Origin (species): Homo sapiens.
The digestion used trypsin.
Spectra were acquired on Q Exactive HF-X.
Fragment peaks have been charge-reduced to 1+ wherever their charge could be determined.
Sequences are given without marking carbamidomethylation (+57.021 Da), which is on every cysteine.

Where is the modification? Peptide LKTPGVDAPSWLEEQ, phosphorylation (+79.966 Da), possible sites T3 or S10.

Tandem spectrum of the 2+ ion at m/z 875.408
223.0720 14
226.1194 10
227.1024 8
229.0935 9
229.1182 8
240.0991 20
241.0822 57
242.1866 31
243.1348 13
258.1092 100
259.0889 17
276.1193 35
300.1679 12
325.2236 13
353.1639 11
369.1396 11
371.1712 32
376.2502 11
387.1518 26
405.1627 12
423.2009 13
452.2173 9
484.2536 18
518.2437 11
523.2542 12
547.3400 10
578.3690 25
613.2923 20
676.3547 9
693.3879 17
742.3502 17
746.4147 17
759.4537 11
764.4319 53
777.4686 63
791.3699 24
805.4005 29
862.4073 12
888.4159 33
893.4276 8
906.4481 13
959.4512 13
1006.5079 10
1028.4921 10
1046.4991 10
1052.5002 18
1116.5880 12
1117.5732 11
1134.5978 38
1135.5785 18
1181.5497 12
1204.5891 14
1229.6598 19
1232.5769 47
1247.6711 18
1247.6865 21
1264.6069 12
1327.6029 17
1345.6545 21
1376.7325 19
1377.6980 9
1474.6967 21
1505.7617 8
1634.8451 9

Agreement with b7+ at 791.3699, y7+ at 888.4159 and y12+ at 1327.6029 is found for T3 but not for S10. With the modification at T3, the peptide reads LKT[Phospho]PGVDAPSWLEEQ.

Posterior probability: 99%
Assigned peaks: 258.1092 is y2-H2O+; 764.4319 is b8-H3PO4+; 1232.5769 is b11+; 1134.5978 is b11-H3PO4+; 276.1193 is y2+; 888.4159 is y7+; 371.1712 is int(PSW); 242.1866 is b2+; 387.1518 is y3-H2O+; 578.3690 is b6-H3PO4+; 791.3699 is b7+; 1345.6545 is b12+; 1474.6967 is b13+; 1376.7325 is b13-H3PO4+; 1247.6711 is b12-H3PO4+; 484.2536 is int(PSWL); 1327.6029 is y12+; 693.3879 is b7-H3PO4+; 259.0889 is y2-NH3+; 243.1348 is int(LE); 325.2236 is b3-H3PO4+; 423.2009 is b3+; 959.4512 is b9+; 862.4073 is b8+; 405.1627 is y3+; 518.2437 is y4+; 353.1639 is int(PSW-H2O); 1028.4921 is b10-H2O+; 1046.4991 is b10+; 1505.7617 is b14-H3PO4+